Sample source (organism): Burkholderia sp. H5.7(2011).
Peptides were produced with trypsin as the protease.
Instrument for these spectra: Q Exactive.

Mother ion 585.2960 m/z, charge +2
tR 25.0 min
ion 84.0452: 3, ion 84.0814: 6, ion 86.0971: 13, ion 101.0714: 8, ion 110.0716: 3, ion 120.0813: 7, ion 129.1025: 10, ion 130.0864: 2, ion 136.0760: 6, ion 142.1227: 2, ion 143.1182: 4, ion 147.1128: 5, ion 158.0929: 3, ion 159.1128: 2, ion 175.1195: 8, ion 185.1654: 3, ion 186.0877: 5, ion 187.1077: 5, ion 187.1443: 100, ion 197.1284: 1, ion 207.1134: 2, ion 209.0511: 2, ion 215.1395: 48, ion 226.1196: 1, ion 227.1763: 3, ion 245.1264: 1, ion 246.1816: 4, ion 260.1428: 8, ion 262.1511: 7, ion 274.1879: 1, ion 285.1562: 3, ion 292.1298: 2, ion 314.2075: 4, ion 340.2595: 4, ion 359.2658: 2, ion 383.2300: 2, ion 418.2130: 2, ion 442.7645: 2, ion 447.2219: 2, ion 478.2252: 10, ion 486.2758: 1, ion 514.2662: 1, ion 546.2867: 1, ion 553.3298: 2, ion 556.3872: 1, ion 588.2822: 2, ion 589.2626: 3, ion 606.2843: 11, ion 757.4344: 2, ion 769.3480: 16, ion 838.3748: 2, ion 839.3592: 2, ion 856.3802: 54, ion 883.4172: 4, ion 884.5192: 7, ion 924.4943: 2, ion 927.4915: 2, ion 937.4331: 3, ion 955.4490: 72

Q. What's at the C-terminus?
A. R (arginine).

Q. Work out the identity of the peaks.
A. 175.1195 y1+, 262.1511 y2+, 478.2252 y4+, 606.2843 y5+, 769.3480 y6+, 856.3802 y7+, 955.4490 y8+, 215.1395 b2+, 314.2075 b3+, 158.0929 y1-NH3+, 245.1264 y2-NH3+, 589.2626 y5-NH3+, 838.3748 y7-H2O+, 839.3592 y7-NH3+, 937.4331 y8-H2O+, 197.1284 b2-H2O+, 383.2300 b4-H2O+, 546.2867 b5-H2O+, 187.1443 a2+, 159.1128 internal-VS-CO, 187.1077 internal-VS, 292.1298 internal-YQ, 84.0452 immonium E-H2O, 86.0971 immonium L/I, 101.0714 immonium Q, 136.0760 immonium Y

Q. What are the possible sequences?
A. TIVSYQSESR (confidence 0.99)

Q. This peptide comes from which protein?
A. Bacterial regulatory s, tetR family protein (DM43_5541, A0AA88Z4C4, Burkholderia cepacia), residues 190 to 199 (shared; other genes: 5).

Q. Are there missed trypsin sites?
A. No.

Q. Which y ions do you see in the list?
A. y1, y2, y4, y5, y6, y7 and y8.